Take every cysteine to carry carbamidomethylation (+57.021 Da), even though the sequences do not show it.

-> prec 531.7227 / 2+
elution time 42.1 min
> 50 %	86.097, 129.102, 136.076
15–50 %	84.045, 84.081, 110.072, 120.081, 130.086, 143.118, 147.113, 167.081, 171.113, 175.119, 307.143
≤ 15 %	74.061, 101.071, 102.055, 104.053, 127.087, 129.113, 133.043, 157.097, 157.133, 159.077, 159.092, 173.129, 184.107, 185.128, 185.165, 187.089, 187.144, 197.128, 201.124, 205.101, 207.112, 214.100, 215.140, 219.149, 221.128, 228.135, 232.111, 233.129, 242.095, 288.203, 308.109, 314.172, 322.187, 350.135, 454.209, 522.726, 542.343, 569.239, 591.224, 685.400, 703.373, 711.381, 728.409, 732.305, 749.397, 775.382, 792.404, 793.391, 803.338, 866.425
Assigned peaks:
Q-NH3 immonium	84.05
K-NH3 immonium	84.08
a1	101.07
M immonium	104.05
F immonium	120.08
y1-H2O	129.10
y1-NH3	130.09
C(cam) immonium	133.04
Y immonium	136.08
y1	147.11
a2	232.11
b2-H2O	242.10
y2	307.14
internal AYD	350.14
y3	454.21
y4	569.24
b5-H2O	591.22
y5	732.31
y6	803.34
Best candidate: QMAYDFCK
ID confidence: high, 99%
Close rivals: none
Monoisotopic mass: 1061.4310 Da; Mass error: -0.2 ppm; Explained intensity: 43%; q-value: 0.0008; Source protein: ENTH domain-containing protein (DPMN_052383, A0A9D4CLV6); Protein positions: 143-150; Protein's organism: Dreissena polymorpha; Neutral mass: 1061.431 Da; Order not shown by the fragments: Q1-M2

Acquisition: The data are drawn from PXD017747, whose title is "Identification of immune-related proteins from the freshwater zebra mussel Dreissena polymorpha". Species sampled: Dreissena polymorpha. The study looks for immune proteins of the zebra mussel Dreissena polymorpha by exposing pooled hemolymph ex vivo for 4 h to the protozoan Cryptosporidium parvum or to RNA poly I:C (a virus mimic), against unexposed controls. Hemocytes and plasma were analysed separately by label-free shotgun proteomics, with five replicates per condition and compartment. The proteins were cleaved with trypsin. Acquired on Q Exactive HF.